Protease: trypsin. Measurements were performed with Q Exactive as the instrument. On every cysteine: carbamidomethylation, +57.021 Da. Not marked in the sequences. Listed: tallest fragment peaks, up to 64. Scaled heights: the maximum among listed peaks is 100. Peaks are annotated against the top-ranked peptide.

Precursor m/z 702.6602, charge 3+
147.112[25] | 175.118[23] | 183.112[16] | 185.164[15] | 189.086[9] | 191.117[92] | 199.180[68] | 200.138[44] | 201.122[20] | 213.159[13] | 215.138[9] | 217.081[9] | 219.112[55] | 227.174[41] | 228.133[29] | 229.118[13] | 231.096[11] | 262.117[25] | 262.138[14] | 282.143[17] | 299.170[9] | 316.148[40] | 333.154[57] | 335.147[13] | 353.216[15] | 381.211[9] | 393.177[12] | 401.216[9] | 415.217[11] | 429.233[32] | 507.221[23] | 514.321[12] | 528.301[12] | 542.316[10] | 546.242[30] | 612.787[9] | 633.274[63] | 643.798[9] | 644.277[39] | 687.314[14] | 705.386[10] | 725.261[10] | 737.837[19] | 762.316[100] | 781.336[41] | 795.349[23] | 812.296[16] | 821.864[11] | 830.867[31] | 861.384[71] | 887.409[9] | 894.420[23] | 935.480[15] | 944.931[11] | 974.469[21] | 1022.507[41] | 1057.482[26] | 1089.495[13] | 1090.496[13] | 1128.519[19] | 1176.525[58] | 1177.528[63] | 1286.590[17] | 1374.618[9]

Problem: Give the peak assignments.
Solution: y1 147.112 | y2 262.138 | y3 393.177 | y4 507.221 | y5 644.277 | y6 781.336 | y7 894.420 | y8 1057.482 | y9 1128.519 | y11 1286.590 | y11^2 643.798 | y12^2 687.314 | y13^2 737.837 | y14^2 795.349 | y15^2 830.867 | y16^2 887.409 | b2 219.112 | b3 333.154 | y15-H2O^2 821.864 | a2 191.117 | int(NLA) 299.170

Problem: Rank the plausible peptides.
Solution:
* AFNLADTSGTAYIHHNMDK (0.99)

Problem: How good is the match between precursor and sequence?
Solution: Computed m/z 702.6618, giving -2.3 ppm error.